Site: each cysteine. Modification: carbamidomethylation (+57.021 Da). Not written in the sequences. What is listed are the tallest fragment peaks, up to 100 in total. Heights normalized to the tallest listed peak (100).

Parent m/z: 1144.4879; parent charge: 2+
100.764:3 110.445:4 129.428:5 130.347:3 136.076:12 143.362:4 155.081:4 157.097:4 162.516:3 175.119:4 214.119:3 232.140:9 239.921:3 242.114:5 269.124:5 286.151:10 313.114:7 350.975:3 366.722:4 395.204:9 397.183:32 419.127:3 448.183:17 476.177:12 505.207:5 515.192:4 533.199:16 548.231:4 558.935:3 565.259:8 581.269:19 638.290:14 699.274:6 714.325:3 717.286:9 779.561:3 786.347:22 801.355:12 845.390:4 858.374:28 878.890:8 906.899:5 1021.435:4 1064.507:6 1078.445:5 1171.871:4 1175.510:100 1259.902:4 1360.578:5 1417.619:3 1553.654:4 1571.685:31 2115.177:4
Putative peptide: [Gln->pyro-Glu]-QSGGYGPSPGGGQPGYGGYGEYGR (99%)
Mods: cyclisation to pyroglutamate on the N-terminus
Calculated monoisotopic mass: 2286.9566 Da
Mass error: +2.0 ppm
Cleavages seen: 13 of 23
Neutral mass: 2286.961 Da
Fragment matches:
175.119: y1
232.140: y2
395.204: y3
581.269: y5
801.355: y7
858.374: y8
1021.435: y9
1175.510: y11
1417.619: y14
1571.685: y16
786.347: y16++
906.899: y19++
313.114: b4
476.177: b5
533.199: b6
717.286: b8
515.192: b6-H2O
699.274: b8-H2O
448.183: a5
505.207: a6
155.081: int. GP
242.114: int. GPS
269.124: int. PGGG
397.183: int. PGGGQ
136.076: immonium Y

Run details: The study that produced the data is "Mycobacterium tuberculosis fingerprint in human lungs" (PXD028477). Organisms in this study: Homo sapiens and Mycobacterium tuberculosis H37Rv. The sample: material: exhaled breath condensate; extract: total protein, trypsin digest. Protease for the digest: trypsin. The data come from Q Exactive HF-X.